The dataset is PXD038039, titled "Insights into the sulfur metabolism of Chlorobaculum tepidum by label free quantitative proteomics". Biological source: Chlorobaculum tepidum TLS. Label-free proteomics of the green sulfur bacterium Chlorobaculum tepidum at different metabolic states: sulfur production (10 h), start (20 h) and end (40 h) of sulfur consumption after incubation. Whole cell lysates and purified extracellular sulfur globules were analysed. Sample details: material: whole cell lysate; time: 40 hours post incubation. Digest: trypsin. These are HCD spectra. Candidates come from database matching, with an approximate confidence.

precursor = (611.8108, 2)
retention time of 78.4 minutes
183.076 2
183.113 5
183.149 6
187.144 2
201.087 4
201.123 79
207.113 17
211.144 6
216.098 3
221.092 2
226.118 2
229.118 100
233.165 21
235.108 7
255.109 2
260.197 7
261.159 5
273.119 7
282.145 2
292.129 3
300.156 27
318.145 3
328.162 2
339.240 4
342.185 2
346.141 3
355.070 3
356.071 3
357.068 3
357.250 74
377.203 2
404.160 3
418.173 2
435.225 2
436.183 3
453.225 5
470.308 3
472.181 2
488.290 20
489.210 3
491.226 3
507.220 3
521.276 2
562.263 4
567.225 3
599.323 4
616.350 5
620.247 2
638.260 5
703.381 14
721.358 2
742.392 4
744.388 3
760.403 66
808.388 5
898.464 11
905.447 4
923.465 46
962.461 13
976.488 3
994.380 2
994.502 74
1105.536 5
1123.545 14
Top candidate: VEAYGSQMPLK 0.99
PTMs: none
Formula: C54H87N13O17S
Theoretical neutral mass: 1221.6064 Da
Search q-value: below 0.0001
Protein match: Ribosome-recycling factor (frr, Q8KC49)
Residues: 43-53
Organism: Chlorobaculum tepidum
Residues whose order the peaks leave open: L10-K11
Assigned peaks:
m/z 183.08: int. EA-H2O
m/z 183.15: int. PL-CO
m/z 201.09: int. EA
m/z 201.12: a2
m/z 207.11: int. AY-CO
m/z 211.14: int. PL
m/z 216.10: int. SQ
m/z 221.09: int. YG
m/z 229.12: b2
m/z 235.11: int. AY
m/z 255.11: int. GSQ-H2O
m/z 260.20: y2
m/z 273.12: int. GSQ
m/z 282.15: b3-H2O
m/z 292.13: int. AYG
m/z 300.16: b3
m/z 339.24: y3-H2O
m/z 342.19: int. MPL
m/z 357.25: y3
m/z 404.16: int. GSQM
m/z 436.18: int. YGSQ
m/z 488.29: y4
m/z 599.32: y5-NH3
m/z 616.35: y5
m/z 703.38: y6
m/z 742.39: y7-H2O
m/z 760.40: y7
m/z 923.47: y8
m/z 976.49: y9-H2O
m/z 994.50: y9
m/z 1105.54: y10-H2O
m/z 1123.55: y10
Likely co-fragmented peptide: FIGPSAEM(+15.99)INK (2+, m/z 611.81): b2 261.16, y4 521.28, y6 721.36, y7 808.39, b9 962.46